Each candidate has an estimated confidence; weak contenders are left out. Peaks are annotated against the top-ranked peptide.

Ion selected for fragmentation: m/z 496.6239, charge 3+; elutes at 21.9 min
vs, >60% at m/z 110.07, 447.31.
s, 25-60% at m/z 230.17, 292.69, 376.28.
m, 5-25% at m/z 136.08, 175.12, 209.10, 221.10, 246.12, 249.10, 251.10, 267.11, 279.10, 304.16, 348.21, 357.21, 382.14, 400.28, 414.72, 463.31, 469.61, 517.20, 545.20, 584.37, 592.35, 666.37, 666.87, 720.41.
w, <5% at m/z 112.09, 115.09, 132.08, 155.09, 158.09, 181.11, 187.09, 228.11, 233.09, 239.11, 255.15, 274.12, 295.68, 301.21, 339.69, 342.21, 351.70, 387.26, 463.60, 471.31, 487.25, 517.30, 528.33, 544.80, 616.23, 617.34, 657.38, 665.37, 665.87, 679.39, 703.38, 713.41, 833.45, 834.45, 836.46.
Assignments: 175.12 = y1, 304.16 = y2, 544.80 = y7++, 301.21 = b1, 400.28 = b2, 471.31 = b5++, 528.33 = b6++, 657.38 = b8++, 158.09 = y1-NH3, 112.09 = R-NH3 immonium, 230.17 = intact tag
Plausible peptides:
#1 (+229.16)-AVPSK(+229.16)NEER	very likely
Calculated mass: 1486.8509 Da; Error: -0.7 ppm; Explained intensity: 13%; Cleavages seen: 6 of 8; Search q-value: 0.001

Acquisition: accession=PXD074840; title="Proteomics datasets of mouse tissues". The sample comes from Mus musculus. The protein sample was treated with trypsin for digestion. Instrument: Orbitrap Exploris 240, HCD.